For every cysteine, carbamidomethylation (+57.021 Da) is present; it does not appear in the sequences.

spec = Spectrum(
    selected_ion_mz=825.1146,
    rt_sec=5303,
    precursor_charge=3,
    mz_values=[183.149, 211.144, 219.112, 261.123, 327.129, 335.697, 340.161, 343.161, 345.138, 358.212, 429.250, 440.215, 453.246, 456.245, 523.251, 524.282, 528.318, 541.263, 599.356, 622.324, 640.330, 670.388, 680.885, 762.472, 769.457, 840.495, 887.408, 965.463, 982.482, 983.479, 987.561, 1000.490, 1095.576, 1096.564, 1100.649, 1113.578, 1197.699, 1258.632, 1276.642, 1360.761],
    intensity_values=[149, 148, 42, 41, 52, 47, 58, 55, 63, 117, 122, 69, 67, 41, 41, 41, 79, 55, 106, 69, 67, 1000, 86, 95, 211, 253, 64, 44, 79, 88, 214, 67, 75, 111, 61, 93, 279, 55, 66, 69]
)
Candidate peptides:
* ENTLTVNDLIYPLFAVPGNAIAK	0.90
PTMs: none
Theoretical neutral mass: 2472.3264 Da
Mass error: -1.8 ppm
Explained intensity: 92%
Source protein: Delta-aminolevulinic acid dehydratase (hemB, P77969)
Position in protein: 22-44
Protein's organism: Synechocystis sp.
Neutral mass: 2472.322 Da
Peaks accounted for:
internal PL-CO 183.149
internal PL 211.144
internal FA 219.112
internal YP 261.123
b3-H2O 327.129
y7++ 335.697
internal PGNA 340.161
internal NDL 343.161
b3 345.138
internal PLF 358.212
internal PLFA 429.250
b4-H2O 440.215
internal PGNAI 453.246
internal NDLI 456.245
internal PGNAIA 524.282
internal PLFAV 528.318
b5-H2O 541.263
y12++ 599.356
b6-H2O 640.330
y7 670.388
y13++ 680.885
y8 769.457
y9 840.495
b8 887.408
b9-H2O 982.482
b9-H2O M+1 983.479
y10 987.561
b9 1000.490
b10-H2O 1095.576
y11 1100.649
b10 1113.578
y12 1197.699
b11-H2O 1258.632
b11 1276.642
y13 1360.761

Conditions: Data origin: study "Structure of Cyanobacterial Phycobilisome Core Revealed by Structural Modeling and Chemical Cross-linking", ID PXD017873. Origin (species): Synechocystis sp. PCC 6803 substr. GT-S. The sample: treatment: BS3 chemical cross-linking. Cleavage enzyme: trypsin. The mass spectrometer used for acquisition was Q Exactive HF.